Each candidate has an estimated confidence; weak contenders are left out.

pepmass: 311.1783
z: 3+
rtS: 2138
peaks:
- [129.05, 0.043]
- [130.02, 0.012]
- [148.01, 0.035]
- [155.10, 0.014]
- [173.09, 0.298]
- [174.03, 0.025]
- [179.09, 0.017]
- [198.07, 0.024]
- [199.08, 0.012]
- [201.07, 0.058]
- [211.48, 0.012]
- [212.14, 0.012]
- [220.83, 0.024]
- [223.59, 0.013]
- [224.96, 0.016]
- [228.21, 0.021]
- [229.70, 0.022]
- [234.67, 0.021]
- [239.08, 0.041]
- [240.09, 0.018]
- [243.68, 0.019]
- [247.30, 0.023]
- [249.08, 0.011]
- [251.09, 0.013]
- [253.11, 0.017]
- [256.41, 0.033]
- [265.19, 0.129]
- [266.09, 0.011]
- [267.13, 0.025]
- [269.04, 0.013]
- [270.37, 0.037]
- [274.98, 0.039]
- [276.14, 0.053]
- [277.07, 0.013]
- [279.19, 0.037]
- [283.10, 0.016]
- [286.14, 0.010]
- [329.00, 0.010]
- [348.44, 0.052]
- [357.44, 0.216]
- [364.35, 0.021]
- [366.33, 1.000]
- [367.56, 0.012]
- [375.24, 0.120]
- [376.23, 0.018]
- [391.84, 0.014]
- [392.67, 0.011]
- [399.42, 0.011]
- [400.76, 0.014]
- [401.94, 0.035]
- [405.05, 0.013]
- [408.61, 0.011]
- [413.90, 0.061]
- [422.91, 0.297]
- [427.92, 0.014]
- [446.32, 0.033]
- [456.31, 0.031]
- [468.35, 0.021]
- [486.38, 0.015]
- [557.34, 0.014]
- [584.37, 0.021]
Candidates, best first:
- SLREAVKE (0.99)
Mods: none; Precursor mass error: -0.4 ppm; Share of listed intensity explained: 64%; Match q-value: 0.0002; Organism: Schizosaccharomyces pombe; Order not fixed by the main ion series: R3-E4
Assignments:
m/z 366.33: y6++
m/z 173.09: a2
m/z 422.91: y7++
m/z 357.44: y6-H2O++ or b3
m/z 375.24: y3
m/z 201.07: b2
m/z 276.14: y2
m/z 148.01: y1
m/z 446.32: y4
m/z 376.23: y3 isotope

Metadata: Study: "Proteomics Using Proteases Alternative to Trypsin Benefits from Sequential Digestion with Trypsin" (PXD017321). The sample material stems from Schizosaccharomyces pombe OY26. Conditions of this sample: strain: oy26; material: whole cell lysate; extract: in-gel digest with GluC. Enzyme used for proteolysis: Glu-C. Instrument: LTQ Orbitrap Elite (fragmentation by CID). MS2 resolution: low (0.5 m/z tolerance).